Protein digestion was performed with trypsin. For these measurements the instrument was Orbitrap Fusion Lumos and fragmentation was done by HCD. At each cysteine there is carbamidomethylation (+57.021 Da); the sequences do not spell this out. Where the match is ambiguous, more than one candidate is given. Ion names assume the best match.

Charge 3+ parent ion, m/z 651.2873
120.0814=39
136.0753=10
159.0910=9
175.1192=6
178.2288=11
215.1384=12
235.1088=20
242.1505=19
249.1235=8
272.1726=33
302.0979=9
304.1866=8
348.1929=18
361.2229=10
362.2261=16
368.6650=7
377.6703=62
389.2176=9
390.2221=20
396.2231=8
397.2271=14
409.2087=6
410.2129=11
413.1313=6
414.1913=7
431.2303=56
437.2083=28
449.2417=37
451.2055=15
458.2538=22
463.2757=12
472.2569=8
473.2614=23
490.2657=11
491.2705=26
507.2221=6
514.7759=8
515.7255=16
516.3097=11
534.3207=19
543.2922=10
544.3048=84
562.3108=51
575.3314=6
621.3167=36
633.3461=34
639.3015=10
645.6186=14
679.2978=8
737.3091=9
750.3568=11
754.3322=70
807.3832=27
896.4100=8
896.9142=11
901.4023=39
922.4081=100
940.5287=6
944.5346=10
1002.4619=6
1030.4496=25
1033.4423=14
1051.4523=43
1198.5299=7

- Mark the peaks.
  y1 +R	175.1192
y2 +P	272.1726
y3 +W	458.2538
y4 +Y	621.3167
y5 +E	750.3568
y6 +G	807.3832
y7 +N[+0.9840]	922.4081
y8 +E	1051.4523
y9 +F	1198.5299
y14²⁺	896.4100
b3 +CPR	414.1913
b5 +PQ	639.3015
b6 +D	754.3322
b6²⁺	377.6703
b7 +F	901.4023
b7²⁺	451.2055
b8 +E	1030.4496
b8²⁺	515.7255
y8-H2O	1033.4423
b6-NH3	737.3091
b6-H2O²⁺	368.6650
int EN[+0.9840]G	302.0979
imm F	120.0814
imm Y	136.0753
imm W	159.0910
y14²⁺+i	896.9142

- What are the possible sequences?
  CPRPQDFEN[+0.9840]GEYWPR
Match confidence: 0.99